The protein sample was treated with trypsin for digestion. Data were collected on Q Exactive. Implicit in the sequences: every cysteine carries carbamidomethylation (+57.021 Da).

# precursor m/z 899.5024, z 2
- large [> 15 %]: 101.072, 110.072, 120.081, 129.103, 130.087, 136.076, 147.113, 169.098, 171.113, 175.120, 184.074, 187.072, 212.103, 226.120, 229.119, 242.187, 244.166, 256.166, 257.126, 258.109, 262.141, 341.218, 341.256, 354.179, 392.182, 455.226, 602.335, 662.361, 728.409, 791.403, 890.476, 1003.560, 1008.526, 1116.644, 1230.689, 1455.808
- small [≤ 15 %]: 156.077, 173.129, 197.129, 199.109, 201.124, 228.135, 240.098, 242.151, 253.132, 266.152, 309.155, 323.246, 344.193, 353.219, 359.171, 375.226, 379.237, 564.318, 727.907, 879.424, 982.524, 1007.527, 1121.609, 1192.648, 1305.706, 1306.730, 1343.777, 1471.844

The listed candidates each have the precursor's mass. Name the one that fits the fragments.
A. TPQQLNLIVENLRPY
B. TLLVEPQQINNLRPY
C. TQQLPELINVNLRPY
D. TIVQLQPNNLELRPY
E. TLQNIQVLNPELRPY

Choice A (TPQQLNLIVENLRPY). Ion types: b and y; matched: 10 for A, 1 for B, 2 for C, 1 for D and 3 for E.

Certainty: 0.99
Explained peaks: 662.36: y5, 791.40: y6, 890.48: y7, 1003.56: y8, 1116.64: y9, 1230.69: y10, 1343.78: y11, 1471.84: y12, 199.11: b2, 455.23: b4, 727.91: y12-NH3^2, 309.16: b3-H2O, 171.11: a2, 341.22: internal-LNL, 354.18: internal-PQQ, 101.07: imm. Q, 136.08: imm. Y